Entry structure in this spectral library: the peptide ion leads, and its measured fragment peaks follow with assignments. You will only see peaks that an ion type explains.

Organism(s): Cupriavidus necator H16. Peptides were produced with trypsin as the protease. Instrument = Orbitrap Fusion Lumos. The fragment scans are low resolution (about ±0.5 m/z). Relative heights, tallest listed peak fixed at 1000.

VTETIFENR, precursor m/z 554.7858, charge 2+
908.35	1000 y_7
779.32	891 y_6
565.23	719 y_4
678.20	436 y_5
183.09	297 b_2-H2O
418.12	261 y_3
173.00	212 a_2
566.18	193 y_4 isotope
312.05	186 b_3-H2O
200.98	162 b_2
119.99	152 immonium F
1009.34	149 y_8
400.06	125 y_3-H2O
289.03	123 y_2
780.26	112 y_6 isotope
1010.29	106 y_8 isotope
679.29	99 y_5 isotope
329.99	89 b_3
403.19	77 a_4
Reliability: near certain, 99%

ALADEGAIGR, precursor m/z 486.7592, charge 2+
788.29	1000 y_8
717.26	695 y_7
184.99	658 b_2
157.03	418 a_2
602.30	377 y_6
394.86	358 y_8^2
901.42	338 y_9
473.10	330 y_5
215.04	224 y_2-NH3
Reliability: near certain, 98%